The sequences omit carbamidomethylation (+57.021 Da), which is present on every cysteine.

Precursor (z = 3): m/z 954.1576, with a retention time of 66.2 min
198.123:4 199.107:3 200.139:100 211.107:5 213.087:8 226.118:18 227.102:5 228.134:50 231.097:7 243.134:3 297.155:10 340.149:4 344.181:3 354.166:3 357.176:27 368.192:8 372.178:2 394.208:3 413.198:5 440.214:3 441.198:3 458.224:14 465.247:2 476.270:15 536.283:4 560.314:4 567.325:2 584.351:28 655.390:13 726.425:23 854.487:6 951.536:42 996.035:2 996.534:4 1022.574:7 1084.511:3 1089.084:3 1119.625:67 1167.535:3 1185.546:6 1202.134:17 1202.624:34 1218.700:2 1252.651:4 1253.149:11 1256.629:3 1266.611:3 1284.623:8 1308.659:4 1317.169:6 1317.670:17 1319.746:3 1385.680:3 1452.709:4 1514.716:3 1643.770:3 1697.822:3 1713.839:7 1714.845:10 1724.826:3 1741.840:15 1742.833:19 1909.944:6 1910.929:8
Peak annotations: 200.139 -> a(2); 1119.625 -> y(12); 228.134 -> b(2); 951.536 -> y(10); 584.351 -> y(6); 357.176 -> b(3); 726.425 -> y(8); 1742.833 -> b(15) 13C; 226.118 -> int PQ; 1317.670 -> y(25)(2+) 13C; 1202.134 -> y(23)(2+); 1741.840 -> b(15); 476.270 -> y(10)(2+); 458.224 -> b(4); 655.390 -> y(7); 1253.149 -> y(24)(2+) 13C; 297.155 -> int APQ; 1714.845 -> a(15) 13C; 213.087 -> int ET-H2O; 368.192 -> int APQA; 1022.574 -> y(11); 1713.839 -> a(15); 231.097 -> int ET; 1317.169 -> y(25)(2+); 854.487 -> y(9); 1909.944 -> b(17); 227.102 -> int PE; 211.107 -> b(2)-NH3; 996.534 -> y(20)(2+) 13C; 1252.651 -> y(24)(2+); 1308.659 -> y(25)-NH3(2+); 198.123 -> int PQ-CO; 340.149 -> b(3)-NH3; 560.314 -> y(12)(2+); 536.283 -> int PAPQAA; 441.198 -> b(4)-NH3; 1266.611 -> b(11)-NH3; 394.208 -> int PAPQ; 1319.746 -> y(14); 1724.826 -> b(15)-NH3; 199.107 -> int TP; 344.181 -> int IET; 243.134 -> int IE; 440.214 -> b(4)-H2O; 1089.084 -> y(21)(2+); 465.247 -> int PAPQA; 996.035 -> y(20)(2+); 567.325 -> y(6)-NH3; 1218.700 -> y(13)
Rank 1: NIETPEWGTVREETVPAPQAAPAGLAR
Confidence: 0.99
Monoisotopic mass: 2859.4515 Da; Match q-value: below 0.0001; Order taken from the database: N1-I2, P5-E6, G8-E13, P22-R27

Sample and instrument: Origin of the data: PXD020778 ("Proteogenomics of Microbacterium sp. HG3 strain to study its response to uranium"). Species sampled: Microbacterium sp. Conditions of this sample: strain: HG3. The protease here was trypsin. Instrument of acquisition: Q Exactive HF.